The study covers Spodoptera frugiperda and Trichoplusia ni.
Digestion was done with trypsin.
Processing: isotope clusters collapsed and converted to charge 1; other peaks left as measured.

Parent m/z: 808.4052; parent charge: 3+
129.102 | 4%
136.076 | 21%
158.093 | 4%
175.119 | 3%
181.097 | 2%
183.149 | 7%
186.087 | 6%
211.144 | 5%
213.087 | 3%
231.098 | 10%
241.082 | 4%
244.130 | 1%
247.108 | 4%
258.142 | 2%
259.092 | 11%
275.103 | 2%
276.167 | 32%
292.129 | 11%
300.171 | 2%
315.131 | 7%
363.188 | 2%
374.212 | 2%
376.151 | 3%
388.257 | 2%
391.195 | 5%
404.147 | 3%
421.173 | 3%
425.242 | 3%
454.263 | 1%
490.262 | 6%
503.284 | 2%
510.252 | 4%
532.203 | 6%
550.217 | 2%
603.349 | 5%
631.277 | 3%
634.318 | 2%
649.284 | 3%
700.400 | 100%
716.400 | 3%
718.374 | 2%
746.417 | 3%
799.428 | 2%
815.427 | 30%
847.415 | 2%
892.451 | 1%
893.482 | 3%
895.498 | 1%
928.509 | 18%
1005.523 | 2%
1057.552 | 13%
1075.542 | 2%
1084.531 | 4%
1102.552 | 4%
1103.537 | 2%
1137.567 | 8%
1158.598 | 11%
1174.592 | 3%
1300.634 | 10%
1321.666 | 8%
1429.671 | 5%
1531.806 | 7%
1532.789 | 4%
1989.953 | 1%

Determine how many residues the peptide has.
Peptide length = 20 residues.

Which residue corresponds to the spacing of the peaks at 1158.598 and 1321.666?
The gap amounts to 163.068; the matching residue is tyrosine (Y) at residue mass 163.063.

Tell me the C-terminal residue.
Arginine (R).

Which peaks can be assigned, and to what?
* 136.08 = Y immonium
* 158.09 = y1-NH3
* 175.12 = y1
* 183.15 = int PI-CO
* 211.14 = int PI
* 213.09 = int DP
* 231.10 = a2
* 241.08 = b2-H2O
* 244.13 = int DK
* 259.09 = b2
* 276.17 = y2
* 292.13 = int YQ
* 391.20 = y3
* 404.15 = b3-H2O
* 421.17 = int EYQ
* 425.24 = int DPLV
* 454.26 = int DKPI
* 490.26 = y4
* 532.20 = b4-H2O
* 550.22 = b4
* 603.35 = y5
* 631.28 = b5-H2O
* 649.28 = b5
* 700.40 = y6
* 815.43 = y7
* 928.51 = y8
* 1057.55 = y9
* 1084.53 = b9-H2O
* 1102.55 = b9
* 1158.60 = y10
* 1321.67 = y11
* 1531.81 = y13

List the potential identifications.
#1 EEYQVDKPIYTEIDPLVDTR: firm

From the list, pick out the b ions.
b2, b4, b5 and b9.

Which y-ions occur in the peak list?
y1, y2, y3, y4, y5, y6, y7, y8, y9, y10, y11 and y13.

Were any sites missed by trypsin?
Count: 0.

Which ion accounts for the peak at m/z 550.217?
The peak at m/z 550.217 belongs to b4, i.e. the first 4 residues (EEYQ), charge 1+.